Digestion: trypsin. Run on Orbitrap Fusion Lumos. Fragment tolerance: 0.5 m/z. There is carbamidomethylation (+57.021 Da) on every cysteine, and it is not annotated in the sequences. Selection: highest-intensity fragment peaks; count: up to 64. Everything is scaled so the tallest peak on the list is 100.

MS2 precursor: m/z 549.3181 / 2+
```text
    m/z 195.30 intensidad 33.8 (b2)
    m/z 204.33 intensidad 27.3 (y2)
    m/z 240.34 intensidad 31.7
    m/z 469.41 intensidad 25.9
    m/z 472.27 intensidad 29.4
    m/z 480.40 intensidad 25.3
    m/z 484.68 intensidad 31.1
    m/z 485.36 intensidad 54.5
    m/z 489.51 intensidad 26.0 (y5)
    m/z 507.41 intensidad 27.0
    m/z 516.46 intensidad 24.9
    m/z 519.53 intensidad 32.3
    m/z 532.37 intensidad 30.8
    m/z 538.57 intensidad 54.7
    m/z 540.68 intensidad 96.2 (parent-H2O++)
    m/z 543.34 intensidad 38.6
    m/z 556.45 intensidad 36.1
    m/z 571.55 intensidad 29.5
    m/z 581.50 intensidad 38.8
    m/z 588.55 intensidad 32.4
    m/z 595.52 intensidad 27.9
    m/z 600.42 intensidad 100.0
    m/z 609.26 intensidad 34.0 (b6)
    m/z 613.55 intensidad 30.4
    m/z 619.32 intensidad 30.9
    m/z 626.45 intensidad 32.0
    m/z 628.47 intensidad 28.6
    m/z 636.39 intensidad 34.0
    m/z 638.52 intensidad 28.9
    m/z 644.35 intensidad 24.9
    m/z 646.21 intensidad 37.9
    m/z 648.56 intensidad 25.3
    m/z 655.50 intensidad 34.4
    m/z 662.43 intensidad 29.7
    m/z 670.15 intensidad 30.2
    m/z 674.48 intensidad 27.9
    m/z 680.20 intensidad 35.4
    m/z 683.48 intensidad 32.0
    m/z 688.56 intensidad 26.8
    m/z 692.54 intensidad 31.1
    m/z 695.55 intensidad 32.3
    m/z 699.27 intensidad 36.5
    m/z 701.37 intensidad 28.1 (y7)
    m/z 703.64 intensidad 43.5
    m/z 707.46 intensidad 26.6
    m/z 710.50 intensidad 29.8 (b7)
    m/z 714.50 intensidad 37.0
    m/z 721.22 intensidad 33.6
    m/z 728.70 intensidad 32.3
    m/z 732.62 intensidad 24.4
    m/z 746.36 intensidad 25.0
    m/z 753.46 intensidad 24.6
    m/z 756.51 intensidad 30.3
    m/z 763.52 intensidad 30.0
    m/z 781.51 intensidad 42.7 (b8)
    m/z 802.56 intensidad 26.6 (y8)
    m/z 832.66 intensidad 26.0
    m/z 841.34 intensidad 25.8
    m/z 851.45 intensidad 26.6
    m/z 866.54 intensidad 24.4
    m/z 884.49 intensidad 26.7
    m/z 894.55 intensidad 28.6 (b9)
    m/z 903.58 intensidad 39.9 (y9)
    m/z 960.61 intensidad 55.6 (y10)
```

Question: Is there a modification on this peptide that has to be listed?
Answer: No.

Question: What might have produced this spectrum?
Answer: HGTTVLTALGK
Estimated probability: 0.99

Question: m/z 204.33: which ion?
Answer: m/z 204.33 is y2: the last 2 residues (GK), charge 1+.